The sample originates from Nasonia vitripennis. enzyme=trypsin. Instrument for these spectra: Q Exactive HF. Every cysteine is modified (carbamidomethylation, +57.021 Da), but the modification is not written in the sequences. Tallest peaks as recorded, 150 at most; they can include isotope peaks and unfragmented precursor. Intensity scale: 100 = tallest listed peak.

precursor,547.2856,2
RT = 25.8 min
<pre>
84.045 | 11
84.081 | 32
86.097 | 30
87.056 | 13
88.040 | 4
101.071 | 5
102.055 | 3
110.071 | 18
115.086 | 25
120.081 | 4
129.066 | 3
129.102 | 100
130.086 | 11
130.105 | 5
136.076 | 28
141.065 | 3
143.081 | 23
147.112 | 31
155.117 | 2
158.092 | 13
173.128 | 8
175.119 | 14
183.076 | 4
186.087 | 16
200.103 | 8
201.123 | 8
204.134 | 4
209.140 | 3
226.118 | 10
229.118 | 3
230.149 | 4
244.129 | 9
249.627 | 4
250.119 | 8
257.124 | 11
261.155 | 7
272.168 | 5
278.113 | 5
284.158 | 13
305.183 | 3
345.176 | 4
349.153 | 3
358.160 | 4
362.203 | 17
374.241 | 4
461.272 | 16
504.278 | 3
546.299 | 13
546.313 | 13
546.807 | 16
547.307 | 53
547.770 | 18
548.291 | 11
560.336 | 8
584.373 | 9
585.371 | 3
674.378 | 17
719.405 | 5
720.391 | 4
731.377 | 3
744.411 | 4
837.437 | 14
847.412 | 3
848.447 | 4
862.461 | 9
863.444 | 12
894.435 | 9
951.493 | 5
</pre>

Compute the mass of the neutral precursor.
1092.557 Da, obtained as 2 × (m/z − 1.00728).

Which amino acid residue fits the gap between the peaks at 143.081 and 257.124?
For a gap of 114.043, the match is asparagine (N), with residue mass 114.043.

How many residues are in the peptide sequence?
Residues: 11.

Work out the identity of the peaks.
84.081 [immonium K-NH3], 87.056 [immonium N], 115.086 [a2], 129.102 [y1-H2O], 130.086 [y1-NH3], 130.105 [y1-H2O isotope], 136.076 [immonium Y], 143.081 [b2], 147.112 [y1], 204.134 [y2], 257.124 [b3], 305.183 [y3], 345.176 [y4-NH3], 349.153 [ANY internal], 362.203 [y4], 461.272 [y5], 560.336 [y6], 674.378 [y7], 837.437 [y8], 951.493 [y9]

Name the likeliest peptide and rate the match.
AANYNVVGTGK [99%]

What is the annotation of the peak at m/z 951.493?
The signal at m/z 951.493 corresponds to y9, namely the last 9 residues (NYNVVGTGK), charge 1+.

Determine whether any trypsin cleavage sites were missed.
It has none.